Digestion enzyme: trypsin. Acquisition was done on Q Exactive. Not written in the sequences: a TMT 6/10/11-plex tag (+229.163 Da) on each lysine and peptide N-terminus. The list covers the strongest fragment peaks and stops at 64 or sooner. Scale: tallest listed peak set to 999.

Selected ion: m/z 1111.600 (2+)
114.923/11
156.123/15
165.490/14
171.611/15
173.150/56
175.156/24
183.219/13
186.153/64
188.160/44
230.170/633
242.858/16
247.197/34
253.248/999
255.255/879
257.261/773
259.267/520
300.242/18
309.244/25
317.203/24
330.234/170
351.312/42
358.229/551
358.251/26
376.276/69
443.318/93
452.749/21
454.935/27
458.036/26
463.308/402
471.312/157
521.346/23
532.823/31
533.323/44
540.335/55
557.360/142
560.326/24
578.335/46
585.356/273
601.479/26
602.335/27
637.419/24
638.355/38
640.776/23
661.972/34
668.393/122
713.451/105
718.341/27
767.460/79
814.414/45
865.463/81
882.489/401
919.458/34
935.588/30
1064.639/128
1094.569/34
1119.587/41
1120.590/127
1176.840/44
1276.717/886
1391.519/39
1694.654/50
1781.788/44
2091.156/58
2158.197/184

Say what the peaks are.
376.276 y1+ +K; 463.308 y2+ +S; 578.335 y3+ +D; 935.588 y4+ +K; 1064.639 y5+ +E; 1276.717 y7+ +PD; 358.229 b1+ +Q; 471.312 b2+ +L; 585.356 b3+ +N; 560.326 y3-H2O+; 668.393 b4-CH4SO+; 767.460 b5-CH4SO+; 882.489 b6-CH4SO+; 1094.569 b8-CH4SO+; 330.234 a1+; 443.318 a2+; 557.360 a3+; 602.335 internal DEK; 814.414 internal PDEKD; 230.170 intact tag

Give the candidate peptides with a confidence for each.
  QLNM(ox)VDPDEKDSK [0.99]